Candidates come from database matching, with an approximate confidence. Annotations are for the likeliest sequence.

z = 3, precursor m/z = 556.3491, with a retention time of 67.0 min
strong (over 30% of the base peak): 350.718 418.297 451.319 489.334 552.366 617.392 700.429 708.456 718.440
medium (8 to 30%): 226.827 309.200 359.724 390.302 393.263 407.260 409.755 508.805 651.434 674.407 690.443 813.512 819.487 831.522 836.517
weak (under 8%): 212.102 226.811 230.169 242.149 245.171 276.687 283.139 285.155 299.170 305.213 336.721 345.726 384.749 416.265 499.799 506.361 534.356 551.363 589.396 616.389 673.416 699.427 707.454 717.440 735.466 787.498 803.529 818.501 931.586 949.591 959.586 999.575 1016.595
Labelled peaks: 451.319 -> y(1); 552.366 -> y(2); 276.687 -> y(2) 2+; 651.434 -> y(3); 708.456 -> y(4); 836.517 -> y(5); 949.591 -> y(6); 418.297 -> b(1); 489.334 -> b(2); 617.392 -> b(3); 718.440 -> b(4); 831.522 -> b(5); 959.586 -> b(6); 1016.595 -> b(7); 534.356 -> y(2)-H2O; 690.443 -> y(4)-H2O; 345.726 -> y(4)-H2O 2+; 818.501 -> y(5)-H2O; 819.487 -> y(5)-NH3; 409.755 -> y(5)-H2O 2+; 931.586 -> y(6)-H2O; 700.429 -> b(4)-H2O; 813.512 -> b(5)-H2O; 999.575 -> b(7)-NH3; 390.302 -> a(1); 589.396 -> a(3); 803.529 -> a(5); 242.149 -> LQ internal; 285.155 -> QGV internal; 299.170 -> LQG internal; 305.213 -> whole tag
Peptide call: (+304.21)-IAQTLQGVTK(+304.21)
Match confidence: 0.60
Lower-ranked matches: (+304.21)-LAQTLQGVTK(+304.21) [0.35]
Mass alone cannot separate the I and L versions.

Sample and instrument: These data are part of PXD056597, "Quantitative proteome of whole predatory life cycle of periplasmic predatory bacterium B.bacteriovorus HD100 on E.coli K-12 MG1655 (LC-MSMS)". The sample was sourced from Bdellovibrio bacteriovorus HD100. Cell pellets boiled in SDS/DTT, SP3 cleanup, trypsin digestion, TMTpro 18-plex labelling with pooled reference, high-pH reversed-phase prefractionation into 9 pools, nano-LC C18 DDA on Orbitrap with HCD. Sample conditions: strain: HD100 and K-12 MG1655; material: cell pellet; genotype: wild type; medium: Ca/HEPES buffer. Digestion protease: trypsin. Instrument: Orbitrap Fusion Lumos.